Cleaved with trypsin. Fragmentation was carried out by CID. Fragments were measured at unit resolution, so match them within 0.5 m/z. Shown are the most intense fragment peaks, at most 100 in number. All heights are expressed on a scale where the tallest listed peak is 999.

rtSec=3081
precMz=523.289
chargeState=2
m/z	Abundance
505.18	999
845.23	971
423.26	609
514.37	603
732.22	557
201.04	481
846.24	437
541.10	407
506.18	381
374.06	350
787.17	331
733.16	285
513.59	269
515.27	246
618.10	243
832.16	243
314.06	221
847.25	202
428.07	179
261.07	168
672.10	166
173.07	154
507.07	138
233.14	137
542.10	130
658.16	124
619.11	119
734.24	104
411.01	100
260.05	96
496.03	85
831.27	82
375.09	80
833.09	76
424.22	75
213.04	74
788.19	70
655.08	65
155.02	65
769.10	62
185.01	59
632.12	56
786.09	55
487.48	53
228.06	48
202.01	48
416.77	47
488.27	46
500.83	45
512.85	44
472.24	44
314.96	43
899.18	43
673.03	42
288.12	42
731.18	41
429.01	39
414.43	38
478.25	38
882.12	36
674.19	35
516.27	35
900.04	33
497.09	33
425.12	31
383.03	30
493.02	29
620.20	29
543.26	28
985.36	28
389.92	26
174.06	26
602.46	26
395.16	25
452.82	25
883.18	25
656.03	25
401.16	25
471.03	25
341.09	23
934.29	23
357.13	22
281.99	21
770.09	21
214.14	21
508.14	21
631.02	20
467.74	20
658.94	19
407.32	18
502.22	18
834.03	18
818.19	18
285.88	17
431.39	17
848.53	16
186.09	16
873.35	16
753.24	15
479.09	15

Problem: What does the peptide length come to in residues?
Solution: 9 residues in total.

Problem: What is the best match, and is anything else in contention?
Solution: AELNIMNLK (0.99)

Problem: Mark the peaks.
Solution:
m/z 260.05: y2
m/z 374.06: y3
m/z 505.18: y4
m/z 618.10: y5
m/z 732.22: y6
m/z 845.23: y7
m/z 423.26: y7^2+
m/z 201.04: b2
m/z 314.06: b3
m/z 428.07: b4
m/z 541.10: b5
m/z 672.10: b6
m/z 786.09: b7
m/z 899.18: b8
m/z 357.13: y3-17
m/z 411.01: b4-17
m/z 655.08: b6-17
m/z 769.10: b7-17
m/z 173.07: a2
m/z 514.37: precursor-18^2+
m/z 375.09: y3 isotope
m/z 429.01: b4 isotope
m/z 506.18: y4 isotope
m/z 542.10: b5 isotope
m/z 619.11: y5 isotope
m/z 656.03: b6-17 isotope
m/z 673.03: b6 isotope
m/z 733.16: y6 isotope
m/z 770.09: b7-17 isotope
m/z 846.24: y7 isotope

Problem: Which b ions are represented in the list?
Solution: b2, b3, b4, b5, b6, b7 and b8.

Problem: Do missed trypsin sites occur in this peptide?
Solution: None.